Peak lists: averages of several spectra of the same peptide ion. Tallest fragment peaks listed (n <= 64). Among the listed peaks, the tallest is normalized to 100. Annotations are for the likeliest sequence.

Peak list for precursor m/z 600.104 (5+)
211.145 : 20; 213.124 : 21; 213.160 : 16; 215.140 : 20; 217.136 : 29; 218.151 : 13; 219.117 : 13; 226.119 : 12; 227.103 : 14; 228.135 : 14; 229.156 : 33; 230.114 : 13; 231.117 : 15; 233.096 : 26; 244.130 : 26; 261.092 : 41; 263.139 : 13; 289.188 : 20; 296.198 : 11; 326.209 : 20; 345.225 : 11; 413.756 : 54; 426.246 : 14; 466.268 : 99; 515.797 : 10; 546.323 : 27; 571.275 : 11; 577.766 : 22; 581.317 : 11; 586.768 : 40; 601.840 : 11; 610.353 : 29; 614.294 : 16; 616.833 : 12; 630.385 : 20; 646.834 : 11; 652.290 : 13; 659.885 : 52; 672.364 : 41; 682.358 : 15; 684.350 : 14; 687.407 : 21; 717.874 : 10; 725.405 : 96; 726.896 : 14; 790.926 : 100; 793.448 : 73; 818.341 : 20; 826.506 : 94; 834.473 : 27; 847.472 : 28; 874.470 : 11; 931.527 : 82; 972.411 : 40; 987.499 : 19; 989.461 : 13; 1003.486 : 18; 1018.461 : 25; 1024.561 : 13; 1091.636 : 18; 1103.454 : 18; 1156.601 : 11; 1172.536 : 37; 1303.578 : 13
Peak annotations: y2+ = 218.15, y3+ = 289.19, y4+ = 426.25, y7+ = 725.41, y10+ = 1091.64, y10++ = 546.32, y12++ = 659.89, y14++ = 790.93, y15++ = 847.47, b10+ = 1018.46, b12+ = 1172.54, b12++ = 586.77, b13+ = 1303.58, b13++ = 652.29, y11-NH3++ = 601.84, b12-H2O++ = 577.77
Leading candidate: TVDDRPYGGGPGMLMMVQPLRDAIHAAK
Match probability: 90%
Mods: none
Chemical formula: C129H210N38O38S3
Share of listed intensity explained: 31%
Bond coverage: 10 of 27
Stretches of unproven order: T1-G10, P11-G12, V17-Q18, P19-R21, D22-I24, A27-K28

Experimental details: In terms of species, the sample is from Escherichia coli. Fragmented by HCD.